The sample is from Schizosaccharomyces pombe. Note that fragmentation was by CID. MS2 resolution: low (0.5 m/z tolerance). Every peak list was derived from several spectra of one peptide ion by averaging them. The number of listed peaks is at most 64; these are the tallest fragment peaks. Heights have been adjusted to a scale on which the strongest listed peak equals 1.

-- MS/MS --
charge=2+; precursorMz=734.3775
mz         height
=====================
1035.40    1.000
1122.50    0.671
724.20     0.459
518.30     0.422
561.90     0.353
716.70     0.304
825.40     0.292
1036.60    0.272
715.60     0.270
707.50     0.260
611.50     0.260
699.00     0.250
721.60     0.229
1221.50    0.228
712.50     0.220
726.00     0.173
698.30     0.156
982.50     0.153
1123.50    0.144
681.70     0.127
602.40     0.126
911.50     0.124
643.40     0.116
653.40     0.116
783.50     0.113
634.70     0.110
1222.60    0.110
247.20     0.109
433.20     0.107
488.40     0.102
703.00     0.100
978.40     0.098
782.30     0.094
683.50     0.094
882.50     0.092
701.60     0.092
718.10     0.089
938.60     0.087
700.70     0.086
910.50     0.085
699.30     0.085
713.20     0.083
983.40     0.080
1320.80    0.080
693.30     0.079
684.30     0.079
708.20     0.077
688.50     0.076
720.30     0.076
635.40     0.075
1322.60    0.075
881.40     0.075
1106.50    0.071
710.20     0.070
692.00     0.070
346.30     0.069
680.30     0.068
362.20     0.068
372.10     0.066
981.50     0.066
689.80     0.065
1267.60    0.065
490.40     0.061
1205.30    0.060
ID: FVVSPIGDYQSQK (confidence 99%)
Chemical formula: C67H102N16O21
Intensity explained: 48%
Backbone bonds with an ion: 9 of 12
Protein match: Uncharacterized RING finger protein P8B7.23 (SPBP8B7.23, O94271)
Residues: 176-188
Protein's organism: Schizosaccharomyces pombe
Assigned peaks: b2 = 247.20, b3 = 346.30, y3 = 362.20, b4 = 433.20, y4 = 490.40, y9++ = 518.30, y10++ = 561.90, y11++ = 611.50, y5-H2O = 635.40, b6 = 643.40, y5 = 653.40, y7 = 825.40, y8 = 938.60, b9 = 978.40, y9 = 1035.40, y9 M+1 = 1036.60, b10 = 1106.50, y10 = 1122.50, y10 M+1 = 1123.50, y11 = 1221.50, y11 M+1 = 1222.60, y12 = 1320.80